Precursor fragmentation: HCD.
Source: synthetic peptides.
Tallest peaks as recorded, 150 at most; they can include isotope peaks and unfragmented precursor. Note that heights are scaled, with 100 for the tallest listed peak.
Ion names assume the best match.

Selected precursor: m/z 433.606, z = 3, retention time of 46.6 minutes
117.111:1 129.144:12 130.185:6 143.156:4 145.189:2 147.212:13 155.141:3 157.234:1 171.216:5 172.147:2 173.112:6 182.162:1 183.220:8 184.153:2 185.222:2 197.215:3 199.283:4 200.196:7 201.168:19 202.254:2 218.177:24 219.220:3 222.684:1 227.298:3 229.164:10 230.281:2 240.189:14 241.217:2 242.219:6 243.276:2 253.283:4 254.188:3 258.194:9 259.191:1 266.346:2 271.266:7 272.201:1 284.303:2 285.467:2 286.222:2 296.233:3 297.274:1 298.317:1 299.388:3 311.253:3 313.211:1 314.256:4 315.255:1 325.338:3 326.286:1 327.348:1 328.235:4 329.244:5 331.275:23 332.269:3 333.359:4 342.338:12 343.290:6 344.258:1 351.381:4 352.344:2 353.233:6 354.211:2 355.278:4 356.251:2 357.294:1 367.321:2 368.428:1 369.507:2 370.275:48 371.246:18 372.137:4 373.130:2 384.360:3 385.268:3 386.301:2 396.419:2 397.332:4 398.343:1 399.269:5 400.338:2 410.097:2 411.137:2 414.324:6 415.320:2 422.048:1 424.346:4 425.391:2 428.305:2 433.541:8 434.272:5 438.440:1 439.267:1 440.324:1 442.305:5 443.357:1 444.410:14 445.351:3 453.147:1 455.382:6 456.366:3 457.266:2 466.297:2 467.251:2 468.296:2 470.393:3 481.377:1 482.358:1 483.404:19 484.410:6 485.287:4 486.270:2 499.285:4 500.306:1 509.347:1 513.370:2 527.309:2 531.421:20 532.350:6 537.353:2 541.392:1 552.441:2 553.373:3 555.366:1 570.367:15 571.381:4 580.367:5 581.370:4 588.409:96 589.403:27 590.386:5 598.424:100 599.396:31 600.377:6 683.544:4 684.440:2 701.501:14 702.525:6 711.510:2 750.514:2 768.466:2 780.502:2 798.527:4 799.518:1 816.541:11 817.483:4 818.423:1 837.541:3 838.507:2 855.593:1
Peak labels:
  768.466 b8
  570.367 y6-18
  684.440 y7-17
  466.297 b5-17
  172.147 a2
Peptide candidates:
  KAAVLDLGSLLAK (prob. 60%)
Observed mass: 1297.796 Da